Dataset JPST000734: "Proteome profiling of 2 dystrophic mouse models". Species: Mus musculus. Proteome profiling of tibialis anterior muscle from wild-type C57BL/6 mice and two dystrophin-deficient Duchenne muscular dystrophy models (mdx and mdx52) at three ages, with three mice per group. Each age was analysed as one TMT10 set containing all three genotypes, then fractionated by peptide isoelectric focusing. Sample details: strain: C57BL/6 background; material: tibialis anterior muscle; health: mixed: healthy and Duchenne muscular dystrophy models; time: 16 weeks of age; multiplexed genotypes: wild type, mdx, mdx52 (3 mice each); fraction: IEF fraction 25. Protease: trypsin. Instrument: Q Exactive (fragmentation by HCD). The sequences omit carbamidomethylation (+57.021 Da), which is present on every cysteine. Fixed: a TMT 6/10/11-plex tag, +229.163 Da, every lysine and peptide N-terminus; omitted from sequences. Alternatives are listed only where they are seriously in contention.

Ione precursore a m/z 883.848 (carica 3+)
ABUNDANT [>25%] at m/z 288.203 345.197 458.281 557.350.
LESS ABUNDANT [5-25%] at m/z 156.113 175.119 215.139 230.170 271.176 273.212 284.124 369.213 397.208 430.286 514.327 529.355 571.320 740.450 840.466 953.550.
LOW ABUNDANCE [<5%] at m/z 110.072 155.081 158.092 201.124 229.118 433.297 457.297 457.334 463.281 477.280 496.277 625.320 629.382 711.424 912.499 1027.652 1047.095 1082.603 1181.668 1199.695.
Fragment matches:
155.081 → int PG
158.092 → y1-NH3
175.119 → y1
201.124 → int DI-CO
229.118 → int DI
230.170 → intact tag
271.176 → y2-NH3
284.124 → int PAD
288.203 → y2
345.197 → b1
397.208 → int PADI
430.286 → a2
457.334 → int KV
458.281 → b2
514.327 → y7++
529.355 → a3
557.350 → b3
571.320 → y5
629.382 → int VGDK
711.424 → b5
1027.652 → y7
1047.095 → y18++
1181.668 → b19++
1199.695 → y9
Sequence: DIVPGDIVEIAVGDKVPADIR
Reliability: highly likely, 90%
Competing matches: -
Formula: C113[13C]8H203N27[15N]2O36
Theoretical neutral mass: 2648.5155 Da
Cleavages seen: 9 of 20
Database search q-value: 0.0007
From protein: Sarcoplasmic/endoplasmic reticulum calcium ATPase 2 (Atp2a2, O55143)
Protein positions: 144-164
Neutral mass: 2648.522 Da
Residues the ladder does not order: P4-G5, D6-V12, G13-D14, K15-V16, P17-D19